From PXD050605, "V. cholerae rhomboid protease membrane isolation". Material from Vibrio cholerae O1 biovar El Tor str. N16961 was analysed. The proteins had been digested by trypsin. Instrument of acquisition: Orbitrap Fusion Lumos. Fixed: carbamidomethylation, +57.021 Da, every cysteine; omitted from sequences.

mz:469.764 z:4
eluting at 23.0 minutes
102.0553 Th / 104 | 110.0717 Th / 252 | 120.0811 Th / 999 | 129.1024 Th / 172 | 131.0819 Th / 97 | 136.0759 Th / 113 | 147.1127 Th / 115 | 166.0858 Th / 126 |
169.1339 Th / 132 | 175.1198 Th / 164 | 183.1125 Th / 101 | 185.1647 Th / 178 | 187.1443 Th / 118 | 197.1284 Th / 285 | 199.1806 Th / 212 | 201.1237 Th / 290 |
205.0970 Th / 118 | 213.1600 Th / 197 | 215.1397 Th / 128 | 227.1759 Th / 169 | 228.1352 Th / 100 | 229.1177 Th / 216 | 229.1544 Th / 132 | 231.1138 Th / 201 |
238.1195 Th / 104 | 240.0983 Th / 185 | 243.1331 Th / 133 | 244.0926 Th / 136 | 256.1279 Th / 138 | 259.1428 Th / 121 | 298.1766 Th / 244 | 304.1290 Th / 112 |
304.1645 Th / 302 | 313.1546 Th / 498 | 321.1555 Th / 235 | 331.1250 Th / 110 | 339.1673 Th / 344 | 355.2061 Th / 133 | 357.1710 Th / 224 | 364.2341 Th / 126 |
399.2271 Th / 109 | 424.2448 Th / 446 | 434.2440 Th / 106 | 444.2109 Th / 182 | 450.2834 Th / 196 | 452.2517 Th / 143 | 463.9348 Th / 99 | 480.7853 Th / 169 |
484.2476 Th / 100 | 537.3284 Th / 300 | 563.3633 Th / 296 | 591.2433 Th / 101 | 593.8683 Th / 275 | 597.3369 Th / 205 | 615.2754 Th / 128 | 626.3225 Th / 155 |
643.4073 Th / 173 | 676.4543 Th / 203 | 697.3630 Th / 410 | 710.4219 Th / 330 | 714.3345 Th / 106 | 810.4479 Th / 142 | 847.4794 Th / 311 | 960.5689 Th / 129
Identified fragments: 147.1127 y(1) +K, 355.2061 y(3) +HA, 484.2476 y(4) +E, 597.3369 y(5) +I, 710.4219 y(6) +L, 847.4794 y(7) +H, 424.2448 y(7) 2+, 960.5689 y(8) +I, 480.7853 y(8) 2+, 537.3284 y(9) 2+ +L, 593.8683 y(10) 2+ +L, 643.4073 y(11) 2+ +V, 229.1177 b(2) +ID, 444.2109 b(5) +SAG, 591.2433 b(6) +M[Oxidation], 129.1024 y(1)-H2O, 201.1237 a(2), 331.1250 int(DSAG), 364.2341 int(LIH), 102.0553 immonium E, 110.0717 immonium H
Candidate: IDSAGM[Oxidation]VLLIHLIEHAK [99%]
Elemental formula: C84H142N22O24S
Cleavages seen: 12 of 16
From protein: Anti-sigma B factor antagonist, putative (VC_2516, Q9KP60)
Position in protein: 52-68
Organism: Vibrio cholerae
Precursor neutral mass: 1875.027 Da
Order not fixed by the main ion series: I1-D2, S3-G5, H15-A16